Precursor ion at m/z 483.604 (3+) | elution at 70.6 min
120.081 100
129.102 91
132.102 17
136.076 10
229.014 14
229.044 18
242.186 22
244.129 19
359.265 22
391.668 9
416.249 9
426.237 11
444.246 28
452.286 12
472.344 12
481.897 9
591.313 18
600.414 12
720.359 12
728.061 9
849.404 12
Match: KDTVFEEQIKVL
Reliability: 99%
Not ruled out: none close
Formula: C66H109N15O21; Calculated monoisotopic mass: 1447.7922 Da; Backbone bonds with an ion: 7 of 11; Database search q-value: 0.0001; Source protein: Unconventional myosin-Va (MYO5A, Q9Y4I1); Location: 569-580; Observed mass: 1447.790 Da; Stretches of unproven order: K1-D2, T3-V4, Q8-I9, K10-V11
Assignments: [(120.081, "imm F"), (132.102, "y1"), (242.186, "IK internal"), (244.129, "b2"), (359.265, "y3"), (416.249, "a4"), (426.237, "b4-H2O"), (444.246, "b4"), (591.313, "b5"), (600.414, "y5"), (720.359, "b6"), (849.404, "b7")]

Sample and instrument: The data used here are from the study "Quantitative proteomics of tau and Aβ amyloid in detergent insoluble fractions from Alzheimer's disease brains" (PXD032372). Species of origin: Homo sapiens. Sample conditions: material: frontal cortex; clinical group: Alzheimer's disease. Proteolytic enzyme: Lys-N. Measured on Orbitrap Eclipse (HCD).